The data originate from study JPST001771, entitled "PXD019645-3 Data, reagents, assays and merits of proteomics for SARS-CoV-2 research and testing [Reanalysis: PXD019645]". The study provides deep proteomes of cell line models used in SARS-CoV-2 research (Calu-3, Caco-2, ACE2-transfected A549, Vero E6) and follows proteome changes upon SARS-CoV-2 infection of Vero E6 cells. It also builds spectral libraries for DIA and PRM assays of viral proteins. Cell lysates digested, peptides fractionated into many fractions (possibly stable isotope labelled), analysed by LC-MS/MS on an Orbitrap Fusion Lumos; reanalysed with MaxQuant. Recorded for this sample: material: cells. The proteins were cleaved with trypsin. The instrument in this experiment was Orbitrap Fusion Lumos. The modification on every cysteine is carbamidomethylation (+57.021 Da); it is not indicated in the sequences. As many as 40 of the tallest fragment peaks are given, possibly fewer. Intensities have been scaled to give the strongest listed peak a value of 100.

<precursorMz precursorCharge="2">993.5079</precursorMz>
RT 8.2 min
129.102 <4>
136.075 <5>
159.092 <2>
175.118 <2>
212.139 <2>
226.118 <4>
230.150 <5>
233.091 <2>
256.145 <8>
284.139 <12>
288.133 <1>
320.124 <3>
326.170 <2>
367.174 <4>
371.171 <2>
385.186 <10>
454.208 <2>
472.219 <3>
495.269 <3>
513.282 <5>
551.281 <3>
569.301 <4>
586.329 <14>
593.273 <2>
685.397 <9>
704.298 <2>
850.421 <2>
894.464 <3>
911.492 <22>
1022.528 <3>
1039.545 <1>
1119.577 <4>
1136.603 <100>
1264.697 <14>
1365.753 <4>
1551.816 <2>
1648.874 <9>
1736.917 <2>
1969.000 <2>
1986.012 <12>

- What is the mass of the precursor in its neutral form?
  With 1.00728 as the proton mass, (m/z − 1.00728) × 2 = 1985.001 Da.

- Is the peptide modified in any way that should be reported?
  No modifications to list.

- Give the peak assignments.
  y10 (1136.603), y8 (911.492), y5 (586.329), y11 (1264.697), int. PW (284.139), parent (1986.012), int. PWT (385.186), y6 (685.397), y14 (1648.874), int. PW-CO (256.145), int. TK (230.150), int. PWTK (513.282), imm(Y) (136.075), y12 (1365.753), y5-NH3 (569.301), int. PWT-H2O (367.174), int. PQ (226.118), y10-NH3 (1119.577), int. PQPEV (551.281), b3-H2O (320.124), y8-NH3 (894.464), int. SPWT (472.219), y9-NH3 (1022.528), imm(W) (159.092), b6-H2O (704.298), int. TK-H2O (212.139), int. SPW (371.171), int. PEV (326.170), y1 (175.118), b2-H2O (233.091), y13 (1551.816), int. WT (288.133), y9 (1039.545)

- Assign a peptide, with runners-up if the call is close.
  1. YSSPWTKPQPEVPVTNR (very high)

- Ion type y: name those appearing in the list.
  y1, y5, y6, y8, y9, y10, y11, y12, y13 and y14.